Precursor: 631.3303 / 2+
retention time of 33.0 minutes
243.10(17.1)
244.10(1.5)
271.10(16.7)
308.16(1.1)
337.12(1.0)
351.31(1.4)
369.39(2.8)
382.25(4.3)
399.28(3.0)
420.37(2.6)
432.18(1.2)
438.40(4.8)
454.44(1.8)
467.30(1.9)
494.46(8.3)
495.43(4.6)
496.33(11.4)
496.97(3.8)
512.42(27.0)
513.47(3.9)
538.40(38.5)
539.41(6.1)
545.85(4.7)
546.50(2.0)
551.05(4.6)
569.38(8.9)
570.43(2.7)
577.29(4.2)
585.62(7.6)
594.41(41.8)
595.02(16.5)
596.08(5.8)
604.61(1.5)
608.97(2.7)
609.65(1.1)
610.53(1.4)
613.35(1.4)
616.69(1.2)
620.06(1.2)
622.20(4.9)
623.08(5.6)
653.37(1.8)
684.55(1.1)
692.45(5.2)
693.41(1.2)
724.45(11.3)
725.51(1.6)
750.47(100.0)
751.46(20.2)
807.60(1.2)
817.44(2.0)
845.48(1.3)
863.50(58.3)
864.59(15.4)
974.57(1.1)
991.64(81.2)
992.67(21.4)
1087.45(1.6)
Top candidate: (+57.02)-NVKLPDAYER
Conf.: 80%
Runners-up: another sequence or form, probability 20%
Observed mass: 1260.646 Da
Assigned peaks: 243.10 a2, 271.10 b2, 382.25 b3-NH3, 399.28 b3, 467.30 y3, 494.46 b4-H2O, 496.33 y8(2+), 512.42 b4, 513.47 b4 iso1, 538.40 y4, 539.41 y4 iso1, 545.85 y9(2+), 724.45 b6, 725.51 b6 iso1, 750.47 y6, 751.46 y6 iso1, 863.50 y7, 864.59 y7 iso1, 991.64 y8, 992.67 y8 iso1

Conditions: Organism(s): Homo sapiens. Conditions of this sample: genotype: G6PD site-specific acetyl-lysine K89; extract: in-gel trypsin digest of G6PD band. Digestion: trypsin. Instrument: LTQ Orbitrap; fragmentation: CID. The fragment scans are low resolution (about ±0.5 m/z).